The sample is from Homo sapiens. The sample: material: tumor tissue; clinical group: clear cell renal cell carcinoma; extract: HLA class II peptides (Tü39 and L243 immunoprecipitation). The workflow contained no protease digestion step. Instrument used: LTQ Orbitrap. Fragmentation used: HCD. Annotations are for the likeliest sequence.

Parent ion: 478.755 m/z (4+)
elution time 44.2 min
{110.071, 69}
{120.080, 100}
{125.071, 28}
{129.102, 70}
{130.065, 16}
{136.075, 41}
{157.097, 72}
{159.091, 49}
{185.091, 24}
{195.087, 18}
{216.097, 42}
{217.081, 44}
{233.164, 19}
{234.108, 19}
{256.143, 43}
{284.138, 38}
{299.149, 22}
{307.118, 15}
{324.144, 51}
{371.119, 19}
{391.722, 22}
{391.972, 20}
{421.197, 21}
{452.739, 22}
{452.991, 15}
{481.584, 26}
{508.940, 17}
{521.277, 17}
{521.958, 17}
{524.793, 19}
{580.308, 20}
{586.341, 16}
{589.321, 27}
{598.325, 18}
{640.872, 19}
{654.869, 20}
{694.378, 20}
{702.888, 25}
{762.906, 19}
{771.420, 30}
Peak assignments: 110.071 (imm(H)), 120.080 (imm(F)), 157.097 (a2), 159.091 (imm(W)), 185.091 (b2), 195.087 (internal HG), 216.097 (y2-H2O), 217.081 (y2-NH3), 234.108 (y2), 256.143 (internal PW-CO), 284.138 (internal PW), 324.144 (internal WH), 421.197 (internal PWH), 694.378 (y12-NH3^2), 702.888 (y12^2), 762.906 (y13-NH3^2), 771.420 (y13^2)
Call: SPWHGFTIHRAKFIQS, 90%
Monoisotopic mass: 1910.9904 Da | Backbone bonds with an ion: 4 of 15 | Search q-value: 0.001 | From protein: Macrophage colony-stimulating factor 1 receptor (CSF1R, P07333) | Taxon: Homo sapiens | Observed mass: 1910.991 Da | Order not fixed by the main ion series: S1-P2, G5-I14, Q15-S16